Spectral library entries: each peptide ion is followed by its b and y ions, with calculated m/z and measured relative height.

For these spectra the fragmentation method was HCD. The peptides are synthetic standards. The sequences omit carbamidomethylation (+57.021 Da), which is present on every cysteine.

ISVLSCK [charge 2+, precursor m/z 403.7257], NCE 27
693.360;100% y6
606.328;62% y5
507.260;51% y4
394.175;48% y3
201.123;33% b2
307.143;21% y2
300.192;6% b3
147.113;5% y1
303.668;3% y5^2

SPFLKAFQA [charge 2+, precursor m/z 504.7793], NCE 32
185.092;100% b2
824.466;92% y7
677.398;80% y6
461.263;69% y8^2
564.314;65% y5
332.160;64% b3
644.377;35% b6
445.245;33% b4
791.445;26% b7
218.114;23% y2
573.340;10% b5
365.182;9% y3
396.226;7% b7^2
921.519;6% y8
919.504;5% b8
436.219;4% y4
287.173;1% b5^2

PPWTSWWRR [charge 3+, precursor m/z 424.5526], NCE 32
587.799;100% y8^2
539.273;52% y7^2
446.233;23% y6^2
175.119;21% y1
395.709;4% y5^2
891.458;4% y6
790.411;3% y5
703.379;2% y4
1077.538;2% y7
195.113;1% b2

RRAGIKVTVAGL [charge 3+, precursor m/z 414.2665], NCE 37
132.102;100% y1
189.123;90% y2
341.727;50% b6^2
491.319;50% b9^2
441.785;44% b8^2
555.349;33% b11^2
526.838;32% b10^2
554.352;32% b5
391.261;23% b7^2
682.447;7% b6
260.160;6% y3
313.210;6% b2
157.108;3% b2^2
221.138;3% b4^2
277.680;3% b5^2
781.516;3% b7
384.247;2% b3
882.563;2% b8

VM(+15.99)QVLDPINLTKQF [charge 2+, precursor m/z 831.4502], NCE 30
375.170;100% b3
166.086;89% y1
960.551;71% y8
247.111;65% b2
474.238;54% b4
1188.662;36% y10
1075.578;34% y9
422.240;30% y3
750.414;30% y6
294.145;21% y2
523.287;20% y4
1287.731;18% y11
1415.789;18% y12
702.349;15% b6
587.322;14% b5
636.372;11% y5
1139.613;9% b10
912.486;8% b8
1026.529;5% b9
480.779;3% y8^2
781.916;3% y13^2

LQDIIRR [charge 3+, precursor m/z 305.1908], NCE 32
175.119;100% y1
279.198;59% y4^2
336.711;20% y5^2
400.741;18% y6^2
222.656;7% y3^2
444.304;7% y3
331.220;6% y2
357.177;5% b3
242.150;3% b2
166.114;2% y2^2

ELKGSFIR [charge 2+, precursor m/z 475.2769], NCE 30
579.325;100% y5
354.214;35% y6^2
707.420;35% y6
522.303;14% y4
175.119;13% y1
410.756;9% y7^2
435.271;6% y3
288.203;3% y2
243.134;2% b2

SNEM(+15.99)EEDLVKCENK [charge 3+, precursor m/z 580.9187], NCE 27
770.337;100% y12^2
705.816;68% y11^2
632.298;59% y10^2
202.082;44% b2
567.777;23% y9^2
678.324;20% y5
550.229;18% y4
261.156;16% y2
445.742;11% y7^2
503.255;11% y8^2
331.125;10% b3
777.392;8% y6
827.358;8% y13^2
147.113;6% y1
339.666;6% y5^2
389.200;4% y6^2
890.476;4% y7
1005.503;4% y8
390.198;3% y3
1134.546;3% y9
478.160;2% b4
851.272;2% b7
964.356;2% b8
1263.589;2% y10

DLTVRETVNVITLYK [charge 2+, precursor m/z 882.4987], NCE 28
310.176;100% y2
671.372;83% b12^2
824.985;83% y14^2
564.306;72% b10^2
524.308;58% y4
1127.605;51% b10
1240.690;51% b11
1454.821;47% b13
1028.537;39% b9
423.260;35% y3
1341.737;35% b12
147.113;33% y1
514.772;30% b9^2
620.848;22% b11^2
637.392;20% y5
914.494;19% b8
1617.885;15% b14
330.166;6% b3
815.426;5% b7
1179.662;5% y10
736.460;4% y6
809.446;3% b14^2

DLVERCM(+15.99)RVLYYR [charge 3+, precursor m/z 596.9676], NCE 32
175.119;100% y1
229.118;75% b2
614.330;38% y4
713.398;38% y5
726.360;25% b11^2
501.246;12% y3
538.752;12% b8^2
613.330;12% b5
807.892;12% b12^2